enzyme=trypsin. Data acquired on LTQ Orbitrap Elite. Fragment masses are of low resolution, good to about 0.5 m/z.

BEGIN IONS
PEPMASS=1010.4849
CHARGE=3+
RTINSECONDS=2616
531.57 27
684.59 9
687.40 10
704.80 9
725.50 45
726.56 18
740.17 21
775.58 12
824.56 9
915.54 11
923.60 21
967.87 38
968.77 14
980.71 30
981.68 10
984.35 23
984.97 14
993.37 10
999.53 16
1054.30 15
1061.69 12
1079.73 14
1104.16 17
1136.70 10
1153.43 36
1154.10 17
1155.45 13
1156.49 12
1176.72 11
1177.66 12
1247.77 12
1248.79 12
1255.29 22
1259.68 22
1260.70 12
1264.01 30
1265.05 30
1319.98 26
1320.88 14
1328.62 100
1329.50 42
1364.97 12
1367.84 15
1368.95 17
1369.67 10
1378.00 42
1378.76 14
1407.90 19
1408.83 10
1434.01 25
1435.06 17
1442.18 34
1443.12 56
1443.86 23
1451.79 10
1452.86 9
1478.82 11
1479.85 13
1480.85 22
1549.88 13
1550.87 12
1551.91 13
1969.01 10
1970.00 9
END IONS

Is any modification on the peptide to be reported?
Yes. What should be reported: carbamidomethylation on C12 and carbamidomethylation on C17.

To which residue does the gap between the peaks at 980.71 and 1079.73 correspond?
Gap 99.02: valine (V), residue mass 99.07.

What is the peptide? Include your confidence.
1. ENIRPDVVGVGC[+57.0215]ALAAC[+57.0215]ADANRSEEVEK, very high

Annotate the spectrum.
- 531.57: y(9)++ or b(10)-H2O++
- 684.59: b(13)++
- 725.50: b(6)
- 726.56: b(6) 13C
- 740.17: y(13)++
- 775.58: y(14)++
- 824.56: b(7)
- 923.60: b(8)
- 967.87: y(27)+++
- 980.71: b(9)
- 981.68: b(9) 13C
- 984.97: b(19)++
- 1054.30: y(20)++
- 1061.69: y(9)
- 1079.73: b(10)
- 1136.70: b(11)
- 1153.43: y(22)++
- 1176.72: y(10)
- 1247.77: y(11)
- 1264.01: b(24)++
- 1367.84: b(13)
- 1368.95: b(26)-H2O++
- 1378.00: b(26)++
- 1442.18: b(27)++
- 1478.82: y(13)
- 1479.85: y(13) 13C
- 1480.85: b(14)
- 1549.88: y(14)
- 1550.87: y(14) 13C
- 1551.91: b(15)
- 1969.01: b(19)
- 1970.00: b(19) 13C

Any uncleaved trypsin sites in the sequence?
Missed cleavage count: 1; located after R22.

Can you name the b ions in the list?
b6, b7, b8, b9, b10, b11, b13, b14, b15, b19, b24, b26 and b27.

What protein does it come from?
Pentacotripeptide-repeat region of PRORP domain-containing protein (Tb08.11J15.790, Q57YK5), residues 88 to 115.

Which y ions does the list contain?
y9, y10, y11, y13, y14, y20, y22 and y27.